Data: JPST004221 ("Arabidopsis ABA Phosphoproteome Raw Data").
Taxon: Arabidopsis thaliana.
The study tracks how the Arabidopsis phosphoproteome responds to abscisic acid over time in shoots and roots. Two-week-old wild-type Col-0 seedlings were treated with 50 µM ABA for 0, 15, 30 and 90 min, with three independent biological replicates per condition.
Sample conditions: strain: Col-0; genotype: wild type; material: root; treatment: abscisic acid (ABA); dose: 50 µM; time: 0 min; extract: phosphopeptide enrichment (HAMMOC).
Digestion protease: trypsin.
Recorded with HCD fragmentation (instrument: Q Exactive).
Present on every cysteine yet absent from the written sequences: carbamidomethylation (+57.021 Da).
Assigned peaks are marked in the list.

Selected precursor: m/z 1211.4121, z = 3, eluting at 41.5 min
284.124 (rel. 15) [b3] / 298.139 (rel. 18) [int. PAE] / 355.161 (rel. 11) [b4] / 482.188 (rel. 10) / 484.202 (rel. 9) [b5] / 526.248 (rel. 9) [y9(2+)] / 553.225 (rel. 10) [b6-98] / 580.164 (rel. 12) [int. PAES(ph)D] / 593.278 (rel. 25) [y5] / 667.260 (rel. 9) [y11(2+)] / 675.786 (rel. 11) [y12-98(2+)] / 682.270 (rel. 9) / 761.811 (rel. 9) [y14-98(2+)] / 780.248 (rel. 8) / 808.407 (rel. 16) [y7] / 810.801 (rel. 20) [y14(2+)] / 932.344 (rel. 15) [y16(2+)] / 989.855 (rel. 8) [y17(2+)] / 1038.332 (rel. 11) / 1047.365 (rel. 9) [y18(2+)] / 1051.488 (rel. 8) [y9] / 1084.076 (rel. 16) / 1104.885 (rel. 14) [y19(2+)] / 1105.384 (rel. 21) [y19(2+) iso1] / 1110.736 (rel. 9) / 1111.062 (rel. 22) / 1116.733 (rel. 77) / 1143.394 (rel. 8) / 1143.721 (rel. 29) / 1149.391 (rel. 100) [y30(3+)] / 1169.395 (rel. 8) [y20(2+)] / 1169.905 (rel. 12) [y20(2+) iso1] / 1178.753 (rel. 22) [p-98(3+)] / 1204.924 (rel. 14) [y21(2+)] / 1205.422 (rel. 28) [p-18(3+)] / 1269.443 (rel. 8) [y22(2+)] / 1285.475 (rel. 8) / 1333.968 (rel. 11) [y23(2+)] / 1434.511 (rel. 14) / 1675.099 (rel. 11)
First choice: DAPAES(ph)DAEEEAEDDDNEGDDS(ph)DNESKSEETK
Match confidence: confident, 99%
Other possibilities: n/a
Share of listed intensity explained: 66% | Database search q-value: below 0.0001 | Order not shown by the fragments: D1-A2, S6-E9, N17-E18, G19-D21, S22-D23, N24-E25, S26-K27, S28-K32